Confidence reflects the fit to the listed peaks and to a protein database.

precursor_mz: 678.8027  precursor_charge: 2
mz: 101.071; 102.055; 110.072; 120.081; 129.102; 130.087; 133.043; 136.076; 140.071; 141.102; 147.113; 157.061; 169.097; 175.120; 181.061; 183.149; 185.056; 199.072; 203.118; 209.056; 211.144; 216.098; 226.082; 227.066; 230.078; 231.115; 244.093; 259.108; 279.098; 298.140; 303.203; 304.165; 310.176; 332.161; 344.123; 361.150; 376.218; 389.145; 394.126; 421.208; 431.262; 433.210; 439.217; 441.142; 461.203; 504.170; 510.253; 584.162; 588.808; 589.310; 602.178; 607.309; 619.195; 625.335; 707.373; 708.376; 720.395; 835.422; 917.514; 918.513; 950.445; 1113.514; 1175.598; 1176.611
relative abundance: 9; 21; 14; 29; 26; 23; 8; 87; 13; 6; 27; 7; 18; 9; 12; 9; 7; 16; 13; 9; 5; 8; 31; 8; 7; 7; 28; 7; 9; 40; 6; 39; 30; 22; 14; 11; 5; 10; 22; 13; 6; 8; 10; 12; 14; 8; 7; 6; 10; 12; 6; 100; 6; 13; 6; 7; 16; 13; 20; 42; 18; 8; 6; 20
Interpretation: ENYDDIPAEYK
P(correct): 0.99
Theoretical neutral mass: 1355.5881 Da | Mass error: +2.0 ppm | Explained intensity: 59% | Cleavages seen: 9 of 10
Matched peaks:
102.055 → a1
129.102 → y1-H2O
130.087 → y1-NH3
136.076 → imm(Y)
141.102 → int(PA-CO)
147.113 → y1
169.097 → int(PA)
183.149 → int(IP-CO)
211.144 → int(IP)
216.098 → a2
226.082 → b2-H2O
227.066 → b2-NH3
244.093 → b2
279.098 → int(YD)
298.140 → int(PAE)
310.176 → y2
389.145 → b3-H2O
394.126 → int(YDD)
421.208 → y3-H2O
439.217 → y3
461.203 → int(PAEY)
504.170 → b4-H2O
510.253 → y4
607.309 → y5
619.195 → b5-H2O
720.395 → y6
835.422 → y7
950.445 → y8
1113.514 → y9

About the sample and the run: For digestion, trypsin was used. Frag. method: HCD.